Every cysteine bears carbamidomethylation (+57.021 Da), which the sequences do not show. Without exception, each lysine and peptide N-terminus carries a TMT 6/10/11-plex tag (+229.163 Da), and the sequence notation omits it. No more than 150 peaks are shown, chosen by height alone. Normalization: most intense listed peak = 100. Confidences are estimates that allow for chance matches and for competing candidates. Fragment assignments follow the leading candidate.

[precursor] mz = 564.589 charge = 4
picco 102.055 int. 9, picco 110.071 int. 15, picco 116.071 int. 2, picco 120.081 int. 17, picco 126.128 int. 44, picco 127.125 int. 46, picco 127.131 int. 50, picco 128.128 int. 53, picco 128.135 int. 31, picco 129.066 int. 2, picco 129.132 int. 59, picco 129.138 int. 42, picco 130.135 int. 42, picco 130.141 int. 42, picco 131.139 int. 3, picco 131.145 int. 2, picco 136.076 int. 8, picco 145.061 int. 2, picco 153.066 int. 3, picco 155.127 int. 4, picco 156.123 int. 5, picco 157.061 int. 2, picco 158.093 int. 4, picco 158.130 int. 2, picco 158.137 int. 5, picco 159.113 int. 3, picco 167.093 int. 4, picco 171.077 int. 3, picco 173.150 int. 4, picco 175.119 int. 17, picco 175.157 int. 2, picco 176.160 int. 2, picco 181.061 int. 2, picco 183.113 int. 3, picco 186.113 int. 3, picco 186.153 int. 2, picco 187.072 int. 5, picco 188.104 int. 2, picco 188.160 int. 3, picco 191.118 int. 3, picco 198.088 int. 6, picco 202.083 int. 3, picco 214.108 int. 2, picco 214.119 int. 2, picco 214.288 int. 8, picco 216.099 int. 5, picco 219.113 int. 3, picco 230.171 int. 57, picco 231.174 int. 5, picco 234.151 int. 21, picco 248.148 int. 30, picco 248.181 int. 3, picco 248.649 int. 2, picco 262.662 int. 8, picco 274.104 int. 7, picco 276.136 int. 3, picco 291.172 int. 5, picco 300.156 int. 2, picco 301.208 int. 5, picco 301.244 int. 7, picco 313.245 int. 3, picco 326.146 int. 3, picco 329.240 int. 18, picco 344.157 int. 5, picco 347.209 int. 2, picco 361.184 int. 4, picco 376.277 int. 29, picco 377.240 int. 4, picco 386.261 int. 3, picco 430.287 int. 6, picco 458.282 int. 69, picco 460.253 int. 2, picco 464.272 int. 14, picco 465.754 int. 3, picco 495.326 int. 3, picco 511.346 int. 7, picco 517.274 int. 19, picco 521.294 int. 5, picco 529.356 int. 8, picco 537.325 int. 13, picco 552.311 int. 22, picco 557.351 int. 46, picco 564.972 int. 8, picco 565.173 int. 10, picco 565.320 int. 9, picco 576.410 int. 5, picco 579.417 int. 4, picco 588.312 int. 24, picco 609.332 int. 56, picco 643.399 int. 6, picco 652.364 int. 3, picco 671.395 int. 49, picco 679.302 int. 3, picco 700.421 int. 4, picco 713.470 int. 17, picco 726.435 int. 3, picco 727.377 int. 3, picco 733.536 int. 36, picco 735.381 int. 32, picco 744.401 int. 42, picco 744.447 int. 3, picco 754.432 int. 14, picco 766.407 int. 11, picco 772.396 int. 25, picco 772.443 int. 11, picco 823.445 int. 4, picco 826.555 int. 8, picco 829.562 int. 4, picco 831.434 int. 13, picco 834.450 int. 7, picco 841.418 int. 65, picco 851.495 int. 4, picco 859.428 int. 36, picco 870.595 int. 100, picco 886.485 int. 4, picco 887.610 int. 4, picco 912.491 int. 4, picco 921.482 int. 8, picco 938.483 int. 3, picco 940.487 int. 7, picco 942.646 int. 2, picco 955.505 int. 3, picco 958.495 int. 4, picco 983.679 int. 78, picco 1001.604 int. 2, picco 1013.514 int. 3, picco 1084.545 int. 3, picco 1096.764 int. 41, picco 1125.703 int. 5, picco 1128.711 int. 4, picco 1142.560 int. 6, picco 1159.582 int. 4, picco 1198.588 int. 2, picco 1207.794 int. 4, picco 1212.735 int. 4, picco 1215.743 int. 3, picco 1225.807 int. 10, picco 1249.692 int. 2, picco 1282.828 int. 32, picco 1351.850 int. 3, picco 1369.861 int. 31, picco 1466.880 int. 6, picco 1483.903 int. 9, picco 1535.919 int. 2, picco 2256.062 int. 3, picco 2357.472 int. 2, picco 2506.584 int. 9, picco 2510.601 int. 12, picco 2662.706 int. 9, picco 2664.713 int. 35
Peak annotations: y1 +K at 376.28 | y2 +K at 733.54 | y3 +H at 870.60 | y4 +I at 983.68 | y5 +I at 1096.76 | y6 +E at 1225.81 | y7 +G at 1282.83 | y8 +S at 1369.86 | y9 +N at 1483.90 | b1 +V at 329.24 | b2 +E at 458.28 | b3 +V at 557.35 | b4 +N at 671.40 | b5 +T at 772.44 | b6 +N at 886.49 | b9 +SGE at 1159.58 | y6-H2O at 1207.79 | y8-H2O at 1351.85 | y9-NH3 at 1466.88 | b5-H2O at 754.43 | b7-H2O at 955.51 | b8-NH3 at 1013.51 | b9-NH3 at 1142.56 | a1 at 301.24 | a2 at 430.29 | a3 at 529.36 | a4 at 643.40 | a5 at 744.45 | int SG at 145.06 | int GE at 187.07 | int NT-CO at 188.10 | int NT-H2O at 198.09 | int NS at 202.08 | int VN at 214.12 | int NT at 216.10 | int SGE at 274.10 | int GEI at 300.16 | int HK at 495.33 | immonium E at 102.06 | immonium H at 110.07 | cleaved tag at 230.17 | reporter ion at 126.13 | reporter ion at 127.13 | reporter ion at 127.13 | reporter ion at 128.13 | reporter ion at 128.14 | reporter ion at 129.13 | reporter ion at 129.14 | reporter ion at 130.14 | reporter ion at 130.14 | reporter ion at 131.14 | reporter ion at 131.15 | cleaved tag isotope at 231.17
Leading candidate: VEVNTNSGEIIHKK
Confidence: 99%
PTMs: only the fixed ones
Molecular formula: C91[13C]12H174N23[15N]3O29
Calculated monoisotopic mass: 2254.3254 Da
Explained intensity: 59%
Cleavages seen: 13 of 13
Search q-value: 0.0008
From protein: PH-interacting protein (PHIP, Q8WWQ0)
Residues: 1645-1658
Neutral mass: 2254.327 Da
Order not fixed by the main ion series: none

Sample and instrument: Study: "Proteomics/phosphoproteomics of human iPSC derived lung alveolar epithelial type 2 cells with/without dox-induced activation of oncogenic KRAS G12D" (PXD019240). Sample from Homo sapiens. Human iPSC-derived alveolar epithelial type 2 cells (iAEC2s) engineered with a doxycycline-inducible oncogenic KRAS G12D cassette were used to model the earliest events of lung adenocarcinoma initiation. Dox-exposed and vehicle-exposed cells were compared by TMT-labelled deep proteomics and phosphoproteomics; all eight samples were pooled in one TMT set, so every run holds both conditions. Proteins were proteolysed with trypsin. The mass spectrometer used for acquisition was Q Exactive HF-X. Peaks come from MaxQuant's processed lists, in which most multiply charged fragments are given as 1+.